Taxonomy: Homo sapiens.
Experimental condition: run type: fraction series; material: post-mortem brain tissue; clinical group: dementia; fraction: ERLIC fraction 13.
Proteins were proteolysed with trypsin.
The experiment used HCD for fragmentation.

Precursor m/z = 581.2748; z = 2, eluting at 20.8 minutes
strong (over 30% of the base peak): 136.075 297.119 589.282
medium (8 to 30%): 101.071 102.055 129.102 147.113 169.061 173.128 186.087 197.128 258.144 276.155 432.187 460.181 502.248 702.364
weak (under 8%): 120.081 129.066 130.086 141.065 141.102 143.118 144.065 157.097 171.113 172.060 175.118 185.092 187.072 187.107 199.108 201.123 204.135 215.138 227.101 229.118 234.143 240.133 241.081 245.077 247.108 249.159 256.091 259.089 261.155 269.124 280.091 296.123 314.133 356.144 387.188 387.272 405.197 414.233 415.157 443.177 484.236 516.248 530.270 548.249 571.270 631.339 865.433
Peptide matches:
* (pyro)-QGQYLSPEEK - very high
Mods: cyclisation to pyroglutamate on the N-terminus
Molecular formula: C51H76N12O19
Calculated monoisotopic mass: 1160.5350 Da
Precursor mass error: +0.1 ppm
Explained intensity: 81%
Bond coverage: 8 of 9
Peaks accounted for: imm(Q) at 101.071; imm(E) at 102.055; y1-H2O at 129.102; y1-NH3 at 130.086; imm(Y) at 136.075; a2 at 141.065; y1 at 147.113; internal SP-CO at 157.097; b2 at 169.061; internal LS-CO at 173.128; internal SP at 185.092; internal GQ at 186.087; internal PE-CO at 199.108; internal LS at 201.123; internal PE at 227.101; y2-H2O at 258.144; a3 at 269.124; y2 at 276.155; b3-NH3 at 280.091; internal SPE-H2O at 296.123; b3 at 297.119; internal SPE at 314.133; internal PEE at 356.144; y3-H2O at 387.188; y3 at 405.197; a4 at 432.187; internal SPEE at 443.177; b4 at 460.181; y4-H2O at 484.236; y4 at 502.248; y5-H2O at 571.270; y5 at 589.282; y6 at 702.364; y7 at 865.433